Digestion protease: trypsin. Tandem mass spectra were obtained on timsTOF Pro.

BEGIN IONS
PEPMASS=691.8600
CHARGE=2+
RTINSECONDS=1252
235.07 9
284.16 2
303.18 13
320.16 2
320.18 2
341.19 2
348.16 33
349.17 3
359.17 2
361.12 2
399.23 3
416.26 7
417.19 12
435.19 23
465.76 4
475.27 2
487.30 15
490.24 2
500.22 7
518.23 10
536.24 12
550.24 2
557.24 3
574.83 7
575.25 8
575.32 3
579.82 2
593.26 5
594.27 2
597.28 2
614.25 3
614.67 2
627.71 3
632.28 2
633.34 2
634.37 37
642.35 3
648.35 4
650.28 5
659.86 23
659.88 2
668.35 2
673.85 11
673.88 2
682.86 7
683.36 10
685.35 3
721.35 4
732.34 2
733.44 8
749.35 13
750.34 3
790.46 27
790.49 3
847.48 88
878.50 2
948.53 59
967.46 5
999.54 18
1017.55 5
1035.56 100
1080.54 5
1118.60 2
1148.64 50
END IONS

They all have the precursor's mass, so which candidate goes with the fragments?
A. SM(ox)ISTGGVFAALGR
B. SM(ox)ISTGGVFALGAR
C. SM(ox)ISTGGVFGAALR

B, that is, SM(ox)ISTGGVFALGAR. b and y ions matched: 19 for A, 21 for B and 17 for C.

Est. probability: 0.99
Peak labels: b2 235.07, y3 303.18, a3 320.16, b3 348.16, y4-NH3 399.23, y4 416.26, b4-H2O 417.19, b4 435.19, y10-H2O^2 465.76, y5 487.30, b5-H2O 518.23, b5 536.24, y12^2 574.83, b6-H2O 575.25, b6 593.26, y6 634.37, y13^2 648.35, b7 650.28, prec-CH4SO^2 659.86, prec-H2O^2 682.86, prec-NH3^2 683.36, b8-CH4SO 685.35, a8 721.35, y7 733.44, b8 749.35, y8 790.46, y9 847.48, y10 948.53, b10 967.46, y11-H2O 1017.55, y11 1035.56, b11 1080.54, y12 1148.64